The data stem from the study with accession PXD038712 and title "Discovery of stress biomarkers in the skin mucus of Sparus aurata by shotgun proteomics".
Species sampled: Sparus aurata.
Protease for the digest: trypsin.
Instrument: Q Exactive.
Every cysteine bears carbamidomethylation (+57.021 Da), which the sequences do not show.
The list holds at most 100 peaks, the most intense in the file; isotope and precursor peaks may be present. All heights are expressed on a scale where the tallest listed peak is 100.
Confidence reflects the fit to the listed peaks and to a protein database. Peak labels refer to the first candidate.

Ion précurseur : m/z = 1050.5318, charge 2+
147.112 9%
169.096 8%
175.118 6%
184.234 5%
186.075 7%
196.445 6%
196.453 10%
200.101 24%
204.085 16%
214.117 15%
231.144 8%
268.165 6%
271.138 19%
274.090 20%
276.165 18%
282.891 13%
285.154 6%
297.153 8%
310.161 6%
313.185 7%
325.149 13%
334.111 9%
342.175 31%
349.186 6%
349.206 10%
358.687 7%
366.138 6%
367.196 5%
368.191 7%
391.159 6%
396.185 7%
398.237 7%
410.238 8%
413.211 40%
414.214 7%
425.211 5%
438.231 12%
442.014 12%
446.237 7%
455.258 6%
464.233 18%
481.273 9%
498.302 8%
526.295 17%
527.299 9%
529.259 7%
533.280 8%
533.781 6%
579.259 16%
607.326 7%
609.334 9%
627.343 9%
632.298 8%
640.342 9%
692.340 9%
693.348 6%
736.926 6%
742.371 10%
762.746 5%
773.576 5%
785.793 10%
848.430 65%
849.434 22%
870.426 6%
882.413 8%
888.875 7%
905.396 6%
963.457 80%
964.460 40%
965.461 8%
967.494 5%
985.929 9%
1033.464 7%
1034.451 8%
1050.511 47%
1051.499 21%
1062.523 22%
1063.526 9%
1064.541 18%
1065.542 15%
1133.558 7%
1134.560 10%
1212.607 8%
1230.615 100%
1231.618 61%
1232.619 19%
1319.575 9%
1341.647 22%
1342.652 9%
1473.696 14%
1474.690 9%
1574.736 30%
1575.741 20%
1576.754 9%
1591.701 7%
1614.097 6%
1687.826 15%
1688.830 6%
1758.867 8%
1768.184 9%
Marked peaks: y1 at 147.112, y3 at 349.206, y4 at 464.233, y5 at 579.259, y6 at 692.340, y8 at 848.430, y9 at 963.457, y10 at 1062.523, y11 at 1133.558, y12 at 1230.615, y14 at 1473.696, y15 at 1574.736, y16 at 1687.826, y17 at 1758.867, b3 at 214.117, b4 at 342.175, b5 at 413.211, b6 at 526.295, b7 at 627.343, b8 at 742.371, b9 at 870.426, y12-H2O at 1212.607, y13-NH3 at 1341.647, b4-NH3 at 325.149, b5-NH3 at 396.185, b7-H2O at 609.334, a6 at 498.302, internal-PA at 169.096, internal-AQ at 200.101, internal-PAV at 268.165, internal-AAQ at 271.138, internal-QPA at 297.153, internal-QAL at 313.185, b5+i at 414.214, b6+i at 527.299, y6+i at 693.348, y8+i at 849.434, y9+i at 964.460, y9+2i at 965.461, y10+i at 1063.526, y12+i at 1231.618, y12+2i at 1232.619, y13-NH3+i at 1342.652, y14+i at 1474.690, y15+i at 1575.741, y15+2i at 1576.754, y16+i at 1688.830
Candidates: {"AAAQALTDQPAVN[Deamidated]GVIDDTTK": 0.99}
Chemical formula: C88H146N24O35
Calculated monoisotopic mass: 2099.0382 Da
Share of listed intensity explained: 65%
From protein: Dihydrolipoyllysine-residue succinyltransferase component of 2-oxoglutarate dehydrogenase complex, mitochondrial (DLST, A0A671V2Q1)
Position in protein: 283-303
Taxon: Sparus aurata
Measured neutral mass: 2099.049 Da